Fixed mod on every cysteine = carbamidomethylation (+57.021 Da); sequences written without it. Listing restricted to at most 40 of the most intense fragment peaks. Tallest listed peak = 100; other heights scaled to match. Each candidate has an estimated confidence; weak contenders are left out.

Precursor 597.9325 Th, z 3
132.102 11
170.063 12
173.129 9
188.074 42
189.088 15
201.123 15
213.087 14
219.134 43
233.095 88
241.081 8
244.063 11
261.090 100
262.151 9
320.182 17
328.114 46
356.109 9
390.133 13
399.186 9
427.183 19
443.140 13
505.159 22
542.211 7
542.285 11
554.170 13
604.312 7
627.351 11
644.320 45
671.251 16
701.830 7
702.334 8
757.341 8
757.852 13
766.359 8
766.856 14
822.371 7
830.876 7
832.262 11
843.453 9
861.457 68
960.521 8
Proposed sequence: MEEDPDDVPHGHITSL
Probability correct: 99%
Modified residues: none
Elemental formula: C75H114N20O29S
Monoisotopic mass: 1790.7781 Da
From protein: N-alpha-acetyltransferase 10 (NAA10, P41227)
Residues: 60-75
Stretches of unproven order: P5-D7, P9-H10, G11-I13
Peak identities:
y1 132.102
TS internal 189.088
y2-H2O 201.123
DP internal 213.087
y2 219.134
a2 233.095
b2 261.090
y3 320.182
DPD internal 328.114
b3 390.133
PDDV internal 427.183
DPDD internal 443.140
b4 505.159
PHGHI internal 542.285
y6 627.351
y12²⁺ 644.320
y13²⁺ 701.830
y13²⁺ 13C 702.334
y14²⁺ 766.359
y14²⁺ 13C 766.856
y15²⁺ 830.876
b7 832.262
y8-H2O 843.453
y8 861.457
y9 960.521

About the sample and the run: The biological material was derived from Homo sapiens. Fragmentation was done with HCD.